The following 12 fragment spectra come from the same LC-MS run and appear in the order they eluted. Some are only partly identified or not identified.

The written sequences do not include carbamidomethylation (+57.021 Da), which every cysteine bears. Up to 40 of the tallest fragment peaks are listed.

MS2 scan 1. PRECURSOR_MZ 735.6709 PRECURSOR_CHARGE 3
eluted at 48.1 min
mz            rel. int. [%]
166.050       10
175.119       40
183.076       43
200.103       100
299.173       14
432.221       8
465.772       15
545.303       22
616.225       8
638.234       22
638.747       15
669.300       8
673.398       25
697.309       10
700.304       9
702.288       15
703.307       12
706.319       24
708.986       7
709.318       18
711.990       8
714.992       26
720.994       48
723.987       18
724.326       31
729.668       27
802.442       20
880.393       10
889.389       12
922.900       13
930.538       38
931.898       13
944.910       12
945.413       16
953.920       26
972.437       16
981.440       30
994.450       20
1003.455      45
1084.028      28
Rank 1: AQVEETTSEFDKEKLQER, carrying a calcium ion in place of two protons (+37.947 Da) at an undetermined site [0.90]
Peak assignments:
ion	m/z
y1+	175.119
b2-NH3+	183.076
b2+	200.103
b3+	299.173
y3+	432.221
y7++	465.772
y4+	545.303
y5+	673.398
b12++	702.288
y17+++	711.990
precursor-H2O+++	729.668
y6+	802.442
y14-H2O++	880.393
y14++	889.389
y7+	930.538
y15-H2O++	944.910
y15-NH3++	945.413
y15++	953.920
y16-H2O++	994.450
y16++	1003.455

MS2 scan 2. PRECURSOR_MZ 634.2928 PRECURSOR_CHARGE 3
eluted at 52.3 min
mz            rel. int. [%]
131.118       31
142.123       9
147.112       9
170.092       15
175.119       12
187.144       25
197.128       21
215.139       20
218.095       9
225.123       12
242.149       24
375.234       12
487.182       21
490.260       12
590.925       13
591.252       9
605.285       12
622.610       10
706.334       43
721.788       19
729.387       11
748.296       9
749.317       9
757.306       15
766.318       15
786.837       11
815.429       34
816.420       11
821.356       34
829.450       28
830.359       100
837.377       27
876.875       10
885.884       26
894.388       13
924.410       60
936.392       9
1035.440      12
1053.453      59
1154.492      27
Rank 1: LQSGSGFEELPENEKAK, carrying a calcium ion in place of two protons (+37.947 Da) at an undetermined site [0.40] / anything else [0.60]
Peak assignments:
ion	m/z
y1+	147.112
b2-NH3+	225.123
b2+	242.149
y14++	786.837
y7+	815.429
y15-H2O++	821.356
y15++	830.359
y16-NH3++	885.884
y16++	894.388

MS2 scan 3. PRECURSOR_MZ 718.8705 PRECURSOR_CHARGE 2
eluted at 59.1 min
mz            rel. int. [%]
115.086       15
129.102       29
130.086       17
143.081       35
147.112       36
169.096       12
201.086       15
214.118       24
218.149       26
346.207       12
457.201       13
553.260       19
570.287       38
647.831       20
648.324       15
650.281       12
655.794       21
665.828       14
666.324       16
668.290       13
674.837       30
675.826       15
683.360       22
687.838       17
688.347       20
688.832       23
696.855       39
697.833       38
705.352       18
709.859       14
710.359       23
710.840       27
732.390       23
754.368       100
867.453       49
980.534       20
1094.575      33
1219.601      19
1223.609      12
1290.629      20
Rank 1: unknown

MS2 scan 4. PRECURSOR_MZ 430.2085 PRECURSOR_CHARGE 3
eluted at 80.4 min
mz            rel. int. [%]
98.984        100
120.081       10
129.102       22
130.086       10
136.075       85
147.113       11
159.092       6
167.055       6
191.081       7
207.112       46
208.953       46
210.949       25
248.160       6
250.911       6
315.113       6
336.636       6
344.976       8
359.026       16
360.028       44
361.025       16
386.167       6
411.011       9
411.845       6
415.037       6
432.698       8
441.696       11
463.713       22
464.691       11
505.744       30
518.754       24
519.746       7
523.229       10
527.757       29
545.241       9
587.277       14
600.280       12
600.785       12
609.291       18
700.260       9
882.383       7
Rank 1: AYGVAEAVELTK with a calcium ion in place of two protons (+37.947 Da) (unlocalised) [0.40] / anything else [0.60]
Peak assignments:
ion	m/z
y1-H2O+	129.102
y1-NH3+	130.086
immonium Y	136.075
y1+	147.113
a2+	207.112
y2+	248.160
y10-H2O++	518.754
y10++	527.757
y11-H2O++	600.280
y11-H2O++ M+1	600.785
y11++	609.291
b7+	700.260

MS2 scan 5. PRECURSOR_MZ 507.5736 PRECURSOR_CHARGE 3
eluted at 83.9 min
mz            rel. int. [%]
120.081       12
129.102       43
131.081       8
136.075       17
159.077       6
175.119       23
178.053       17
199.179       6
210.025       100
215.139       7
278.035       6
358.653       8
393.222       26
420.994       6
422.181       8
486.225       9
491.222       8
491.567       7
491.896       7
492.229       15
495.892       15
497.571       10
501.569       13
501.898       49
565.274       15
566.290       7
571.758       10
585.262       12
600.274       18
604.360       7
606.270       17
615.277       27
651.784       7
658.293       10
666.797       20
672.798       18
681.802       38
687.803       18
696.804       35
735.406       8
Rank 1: KYSPISELGDFAR plus a calcium ion in place of two protons (+37.947 Da), site not determined [0.90]
Peak assignments:
ion	m/z
immonium F	120.081
immonium Y	136.075
y1+	175.119
y3+	393.222
b7++	422.181
y4-NH3+	491.222
precursor-H2O+++	501.569
precursor-NH3+++	501.898
y5+	565.274
y10++	571.758
y11-H2O++	606.270
y11++	615.277
y12-H2O++	687.803
y12++	696.804

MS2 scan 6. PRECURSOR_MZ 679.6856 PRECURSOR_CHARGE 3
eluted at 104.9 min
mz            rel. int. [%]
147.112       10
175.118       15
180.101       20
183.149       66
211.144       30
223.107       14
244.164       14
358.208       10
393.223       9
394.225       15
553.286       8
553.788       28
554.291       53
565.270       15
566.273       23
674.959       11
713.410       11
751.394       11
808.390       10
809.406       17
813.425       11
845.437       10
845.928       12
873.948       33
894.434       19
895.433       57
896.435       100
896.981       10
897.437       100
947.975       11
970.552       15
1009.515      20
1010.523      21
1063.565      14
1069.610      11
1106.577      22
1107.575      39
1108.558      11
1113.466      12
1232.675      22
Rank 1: AAFGNDEVYVEKLIENPK with an M+1 precursor [0.90]
Theoretical neutral mass: 2035.0262 Da
Bonds covered: 9 of 17
Order not fixed by the main ion series: A1-F3, N5-V8, E11-K12, L13-E15
Peak assignments:
ion	m/z
y1+	147.112
y2+	244.164
y3+	358.208
y6+	713.410
y14++	845.437
y15++	873.948
y8+	970.552
y9+	1069.610
y10+	1232.675

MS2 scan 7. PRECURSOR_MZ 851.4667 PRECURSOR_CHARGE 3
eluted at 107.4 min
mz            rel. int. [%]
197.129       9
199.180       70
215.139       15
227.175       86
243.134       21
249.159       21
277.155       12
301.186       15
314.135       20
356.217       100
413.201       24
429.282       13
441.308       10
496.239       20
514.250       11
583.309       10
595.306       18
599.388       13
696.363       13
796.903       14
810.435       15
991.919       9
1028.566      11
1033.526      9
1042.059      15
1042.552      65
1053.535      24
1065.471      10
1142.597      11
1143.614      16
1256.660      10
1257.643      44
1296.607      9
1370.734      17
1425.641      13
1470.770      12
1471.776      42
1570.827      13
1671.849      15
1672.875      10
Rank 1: LLEIPSEVTVTLNN[Deamidated]DNTVAVKGPK [0.60] / LLEIPSEVTVTLN[Deamidated]NDNTVAVKGPK [0.30]
Peak assignments, taking the likeliest candidate:
ion	m/z
int. TL-H2O	197.129
a2+	199.180
int. TL	215.139
b2+	227.175
int. LE	243.134
y3+	301.186
int. PSE	314.135
b3+	356.217
int. PSEV	413.201
y4+	429.282
int. PSEVT	514.250
y6+	599.388
y10+	1028.566
y20-H2O++	1033.526
y20++	1042.552
y11+	1143.614
y12+	1257.643
y13+	1370.734
y14+	1471.776
y15+	1570.827

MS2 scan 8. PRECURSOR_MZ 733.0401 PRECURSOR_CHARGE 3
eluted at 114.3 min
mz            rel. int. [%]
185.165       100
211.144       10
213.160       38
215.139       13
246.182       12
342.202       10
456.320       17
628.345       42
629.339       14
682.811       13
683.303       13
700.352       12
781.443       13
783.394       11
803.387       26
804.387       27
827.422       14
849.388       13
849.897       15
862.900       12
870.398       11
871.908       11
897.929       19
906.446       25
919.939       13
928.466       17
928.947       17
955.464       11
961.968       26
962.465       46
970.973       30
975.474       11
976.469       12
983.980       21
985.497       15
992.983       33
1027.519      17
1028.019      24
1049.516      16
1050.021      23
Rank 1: VLELDEVHIYDLYTPLVK, carrying a calcium ion in place of two protons (+37.947 Da) at an undetermined site [0.40] / anything else [0.60]
Peak assignments:
ion	m/z
a2+	185.165
b2+	213.160
y2+	246.182
b3+	342.202
y4+	456.320
b11++	682.811
y14-H2O++	862.900
y14++	871.908
b15++	919.939
y15++	928.466
b16++	976.469
y16-H2O++	983.980
y16++	992.983
y17++	1049.516
y17++ M+1	1050.021

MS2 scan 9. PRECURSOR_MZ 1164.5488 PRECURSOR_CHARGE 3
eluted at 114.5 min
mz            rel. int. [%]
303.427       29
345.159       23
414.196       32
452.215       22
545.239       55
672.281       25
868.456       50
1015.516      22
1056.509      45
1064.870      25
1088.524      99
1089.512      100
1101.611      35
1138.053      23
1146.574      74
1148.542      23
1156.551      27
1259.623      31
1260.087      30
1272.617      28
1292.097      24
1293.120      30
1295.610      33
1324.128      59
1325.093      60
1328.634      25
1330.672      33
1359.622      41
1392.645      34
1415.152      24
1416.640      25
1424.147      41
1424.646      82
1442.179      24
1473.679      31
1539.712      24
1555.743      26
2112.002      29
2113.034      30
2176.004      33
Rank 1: DAINMVEAGADEVPEETM[Oxidation]LEAIMFGHEEIKR with an M+1 precursor [0.90]
Theoretical neutral mass: 3489.6102 Da
Bonds covered: 14 of 30
Order not fixed by the main ion series: D1-N4, D11-E12, P14-E20, G25-R31
Peak assignments:
ion	m/z
int. NMV	345.159
b4+	414.196
b5+	545.239
y7+	868.456
y8+	1015.516
y18++	1088.524
y19++	1138.053
y9+	1146.574
y10+	1259.623
y21++	1260.087
y22++	1295.610
y23++	1324.128
y11+	1330.672
y24++	1359.622
y25-H2O++	1415.152
y25++	1424.147
y25++ M+1	1424.646
y26++	1473.679
y18+	2176.004

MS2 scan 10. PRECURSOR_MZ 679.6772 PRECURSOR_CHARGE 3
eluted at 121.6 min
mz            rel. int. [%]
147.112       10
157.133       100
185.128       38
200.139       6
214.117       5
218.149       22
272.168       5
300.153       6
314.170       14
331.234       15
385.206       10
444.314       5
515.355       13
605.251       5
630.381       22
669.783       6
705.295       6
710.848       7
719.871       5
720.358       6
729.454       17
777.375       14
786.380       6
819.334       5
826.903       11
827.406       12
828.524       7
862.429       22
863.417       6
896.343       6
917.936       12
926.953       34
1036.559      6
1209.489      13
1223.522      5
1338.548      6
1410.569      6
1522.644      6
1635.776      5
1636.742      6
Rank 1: AIEAVDECLGEVVDAIIAK with a sodium ion in place of a proton (+21.982 Da); the site is not settled [0.90]
Peak assignments:
ion	m/z
y1+	147.112
a2+	157.133
b2+	185.128
y2-H2O+	200.139
y2+	218.149
int. EAV	300.153
b3+	314.170
y3+	331.234
b4+	385.206
y4+	444.314
y5+	515.355
y6+	630.381
y13-H2O++	710.848
y13++	719.871
y7+	729.454
y14++	777.375
y15++	826.903
y15++ M+1	827.406
y8+	828.524
y16++	862.429
y17-H2O++	917.936
y17++	926.953
y10+	1036.559
b11+	1209.489
b14+	1522.644
y15-NH3+	1635.776

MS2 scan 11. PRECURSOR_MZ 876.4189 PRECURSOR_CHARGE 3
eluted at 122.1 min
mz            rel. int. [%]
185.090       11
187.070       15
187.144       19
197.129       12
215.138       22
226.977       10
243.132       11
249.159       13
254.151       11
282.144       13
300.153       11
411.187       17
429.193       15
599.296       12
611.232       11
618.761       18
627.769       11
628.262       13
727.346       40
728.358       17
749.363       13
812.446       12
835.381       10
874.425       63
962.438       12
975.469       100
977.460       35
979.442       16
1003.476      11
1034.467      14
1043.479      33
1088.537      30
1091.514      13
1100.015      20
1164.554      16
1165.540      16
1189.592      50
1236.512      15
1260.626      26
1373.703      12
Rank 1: EGLEIQNESMTLATITFQNYFR, carrying a sodium ion in place of a proton (+21.982 Da) at an undetermined site [0.90]
Peak assignments:
ion	m/z
b2+	187.070
int. TL-CO	187.144
int. TL-H2O	197.129
int. TL	215.138
y3++	243.132
b3-H2O+	282.144
b3+	300.153
b4-H2O+	411.187
b4+	429.193
y4+	599.296
y5+	727.346
y6+	874.425
y7+	975.469
y16++	979.442
y17-H2O++	1034.467
y17++	1043.479
y8+	1088.537
y18-NH3++	1091.514
y18++	1100.015
y19++	1164.554
y9+	1189.592
b11-H2O+	1236.512
y10+	1260.626
y11+	1373.703

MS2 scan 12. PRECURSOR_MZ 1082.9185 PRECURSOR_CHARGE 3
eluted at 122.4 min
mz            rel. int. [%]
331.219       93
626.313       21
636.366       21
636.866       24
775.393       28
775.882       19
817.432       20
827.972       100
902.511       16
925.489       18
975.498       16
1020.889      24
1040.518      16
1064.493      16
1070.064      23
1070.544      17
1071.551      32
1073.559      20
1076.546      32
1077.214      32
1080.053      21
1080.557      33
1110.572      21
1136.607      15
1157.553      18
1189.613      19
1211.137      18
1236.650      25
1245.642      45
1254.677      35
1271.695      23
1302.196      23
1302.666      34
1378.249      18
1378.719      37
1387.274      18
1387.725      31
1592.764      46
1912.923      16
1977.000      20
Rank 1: GESSLGLIAFIPQAADAVNVPVIAAGGIFDRR, carrying a sodium ion in place of a proton (+21.982 Da) at an undetermined site [0.40] / anything else [0.60]
Peak assignments:
ion	m/z
y2+	331.219
b7-H2O+	626.313
y12++	636.366
y12++ M+1	636.866
y16++	827.972
b10+	975.498
y30+++	1020.889
y21-NH3++	1071.551
precursor-NH3+++	1077.214
y21++	1080.053
y21++ M+1	1080.557
y22++	1136.607
y24-H2O++	1236.650
y24++	1245.642
y12-NH3+	1254.677
y12+	1271.695
y25++	1302.196
y27-H2O++	1378.249
y27-NH3++	1378.719
y27++	1387.274
b16+	1592.764

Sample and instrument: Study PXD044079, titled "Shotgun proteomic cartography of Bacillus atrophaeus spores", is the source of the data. Sample from Bacillus atrophaeus ATCC 9372. Recorded for this sample: strain: ATCC 9372; material: spores; extract: SDS-PAGE single band, trypsin digest. Digestion was done with trypsin. Measurements were performed with Q Exactive HF as the instrument.